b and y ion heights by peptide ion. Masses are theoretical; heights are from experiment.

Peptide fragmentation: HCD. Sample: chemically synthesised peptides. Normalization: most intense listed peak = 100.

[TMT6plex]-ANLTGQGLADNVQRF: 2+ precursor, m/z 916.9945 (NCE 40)
166.09 4 y1
301.21 59 b1
322.19 9 y2
415.25 92 b2
450.25 9 y3
510.27 1 y9++
528.33 40 b3
549.31 8 y4
629.38 29 b4
663.36 100 y5
686.40 19 b5
778.38 6 y6
814.46 21 b6
834.45 1 b14++
849.42 6 y7
871.48 34 b7
962.51 3 y8
984.57 11 b8
1019.53 9 y9
1055.60 5 b9
1147.59 2 y10
1170.63 10 b10
1204.61 12 y11
1284.67 6 b11
1305.65 10 y12
1418.74 4 y13
1511.80 3 b13
1532.78 6 y14

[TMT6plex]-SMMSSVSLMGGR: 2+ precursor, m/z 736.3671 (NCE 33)
175.12 99 y1
317.20 75 b1
448.24 85 b2
533.29 31 y5
579.28 62 b3
620.32 44 y6
666.32 52 b4
719.39 35 y7
753.35 73 b5
806.42 30 y8
852.42 72 b6
893.45 82 y9
939.45 100 b7
1024.49 70 y10
1052.53 37 b8
1155.53 75 y11
1297.62 49 b11

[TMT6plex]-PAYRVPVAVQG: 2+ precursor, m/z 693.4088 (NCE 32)
204.10 24 y2
303.17 5 y3
374.20 1 y4
398.26 7 b2
408.75 2 b5++
457.28 2 b6++
506.81 14 b7++
542.33 52 b8++
561.32 4 b3
570.32 9 y6
591.86 66 b9++
655.89 100 b10++
669.39 2 y7
717.42 11 b4
816.49 7 b5
825.49 6 y8
988.56 9 y9
1012.61 10 b7
1059.59 9 y10
1083.65 27 b8
1182.72 32 b9